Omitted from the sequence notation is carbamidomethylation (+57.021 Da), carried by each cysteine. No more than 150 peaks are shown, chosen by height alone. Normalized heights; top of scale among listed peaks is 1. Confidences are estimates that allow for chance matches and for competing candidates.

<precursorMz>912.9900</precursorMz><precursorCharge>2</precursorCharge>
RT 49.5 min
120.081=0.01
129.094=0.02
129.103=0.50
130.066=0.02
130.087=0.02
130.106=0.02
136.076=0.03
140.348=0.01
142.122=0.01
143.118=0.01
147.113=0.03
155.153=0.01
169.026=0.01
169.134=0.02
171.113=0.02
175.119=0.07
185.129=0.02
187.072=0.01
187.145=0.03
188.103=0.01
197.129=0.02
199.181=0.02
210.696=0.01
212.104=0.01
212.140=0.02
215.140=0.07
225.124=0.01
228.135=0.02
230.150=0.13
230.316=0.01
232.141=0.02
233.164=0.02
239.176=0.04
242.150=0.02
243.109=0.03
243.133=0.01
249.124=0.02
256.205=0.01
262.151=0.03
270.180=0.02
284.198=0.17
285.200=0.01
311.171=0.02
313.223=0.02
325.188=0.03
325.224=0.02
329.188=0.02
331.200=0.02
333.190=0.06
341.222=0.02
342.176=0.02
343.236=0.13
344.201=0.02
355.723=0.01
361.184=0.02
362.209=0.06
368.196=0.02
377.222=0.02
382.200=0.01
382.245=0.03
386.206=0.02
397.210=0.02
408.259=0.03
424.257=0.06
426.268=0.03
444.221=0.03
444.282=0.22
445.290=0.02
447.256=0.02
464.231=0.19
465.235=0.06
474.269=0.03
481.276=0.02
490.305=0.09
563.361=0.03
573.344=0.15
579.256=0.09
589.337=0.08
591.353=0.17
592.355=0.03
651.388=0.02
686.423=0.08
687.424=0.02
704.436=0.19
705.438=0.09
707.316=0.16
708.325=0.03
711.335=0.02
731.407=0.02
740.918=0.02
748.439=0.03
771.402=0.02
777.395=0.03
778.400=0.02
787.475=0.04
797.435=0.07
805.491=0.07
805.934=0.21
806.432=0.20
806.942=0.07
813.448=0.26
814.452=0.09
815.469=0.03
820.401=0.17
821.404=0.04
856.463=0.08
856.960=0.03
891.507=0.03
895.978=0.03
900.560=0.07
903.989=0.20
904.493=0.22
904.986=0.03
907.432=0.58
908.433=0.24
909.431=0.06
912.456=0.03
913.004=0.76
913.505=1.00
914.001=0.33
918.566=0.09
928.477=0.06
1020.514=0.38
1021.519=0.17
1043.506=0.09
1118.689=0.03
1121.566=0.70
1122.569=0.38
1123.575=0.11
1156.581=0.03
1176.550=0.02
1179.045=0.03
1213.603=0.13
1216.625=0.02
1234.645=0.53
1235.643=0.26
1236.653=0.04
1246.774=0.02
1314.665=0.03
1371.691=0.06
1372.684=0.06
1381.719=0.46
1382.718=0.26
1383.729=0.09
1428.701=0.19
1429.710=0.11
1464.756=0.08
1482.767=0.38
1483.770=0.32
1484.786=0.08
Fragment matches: y1 +R (175.119) | y2 +S (262.151) | y3 +A (333.190) | y4 +M (464.231) | y5 +D (579.256) | y6 +Q (707.316) | y7 +L (820.401) | y8 +S (907.432) | y9 +L (1020.514) | y10 +T (1121.566) | y11 +L (1234.645) | y12 +F (1381.719) | y13 +T (1482.767) | y14++ +K (805.934) | y15++ +T (856.463) | b2 +LT (215.140) | b3 +K (343.236) | b4 +T (444.282) | b5 +F (591.353) | b6 +L (704.436) | b7 +T (805.491) | b8 +L (918.566) | b10 +SL (1118.689) | y13-H2O (1464.756) | b2-H2O (197.129) | b3-H2O (325.224) | b4-H2O (426.268) | b5-H2O (573.344) | b6-H2O (686.423) | b7-H2O (787.475) | b8-H2O (900.560) | a2 (187.145) | a5 (563.361) | p-H2O++ (903.989) | p++ (913.004) | internal-TK-H2O (212.140) | internal-TK (230.150) | internal-LQ (242.150) | internal-TF (249.124) | internal-TKT (331.200) | internal-TFL (362.209) | internal-KTF (377.222) | internal-KTFL (490.305) | imm(F) (120.081) | b4 isotope (445.290) | y4 isotope (465.235) | b5 isotope (592.355) | b6-H2O isotope (687.424) | b6 isotope (705.438) | y6 isotope (708.325) | y14++ isotope (806.432) | y7 isotope (821.404) | y15++ isotope (856.960) | p-H2O++ isotope (904.493) | y8 isotope (908.433) | y8 2nd isotope (909.431) | p++ isotope (913.505) | p++ 2nd isotope (914.001) | y9 isotope (1021.519) | y10 isotope (1122.569) | y10 2nd isotope (1123.575) | y11 isotope (1235.643) | y11 2nd isotope (1236.653) | y12 isotope (1382.718) | y12 2nd isotope (1383.729) | y13 isotope (1483.770) | y13 2nd isotope (1484.786)
Call: LTKTFLTLSLQDMASR (confidence 90%)
Mods: none | Precursor mass error: -8.8 ppm | Matched intensity: 76% | Backbone bonds with an ion: 15 of 15 | Organism: Homo sapiens

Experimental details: Organism(s): Homo sapiens. Peptides were produced with trypsin as the protease. MS/MS fragmentation: HCD.